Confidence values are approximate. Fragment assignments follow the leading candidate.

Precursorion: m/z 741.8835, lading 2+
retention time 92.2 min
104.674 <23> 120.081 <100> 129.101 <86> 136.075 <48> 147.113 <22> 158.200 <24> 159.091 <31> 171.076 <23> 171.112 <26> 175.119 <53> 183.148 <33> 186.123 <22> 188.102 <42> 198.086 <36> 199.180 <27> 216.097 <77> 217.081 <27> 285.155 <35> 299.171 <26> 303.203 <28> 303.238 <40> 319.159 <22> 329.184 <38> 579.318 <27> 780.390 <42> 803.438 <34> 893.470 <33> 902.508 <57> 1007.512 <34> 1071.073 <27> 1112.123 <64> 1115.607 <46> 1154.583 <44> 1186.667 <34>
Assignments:
120.08	Imm-F
129.10	y1-H2O
147.11	y1
188.10	a2
198.09	b2-H2O
216.10	b2
319.16	y2
329.18	b3
579.32	y4
780.39	y6
893.47	y7
1007.51	y8
1154.58	y9
Peptide matches:
1. NTLFNLSNFLD[Carbamidomethyl]K: 90%
Molecular formula: C67H103N17O21; Theoretical neutral mass: 1481.7514 Da; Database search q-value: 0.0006; Precursor neutral mass: 1481.752 Da

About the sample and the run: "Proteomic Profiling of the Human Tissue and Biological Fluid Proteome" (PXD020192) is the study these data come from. The specimen is from Homo sapiens. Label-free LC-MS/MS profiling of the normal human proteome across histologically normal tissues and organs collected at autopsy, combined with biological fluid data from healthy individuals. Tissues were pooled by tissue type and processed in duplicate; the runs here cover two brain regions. Protease for the digest: trypsin. MS/MS on Q Exactive HF, fragmentation by HCD.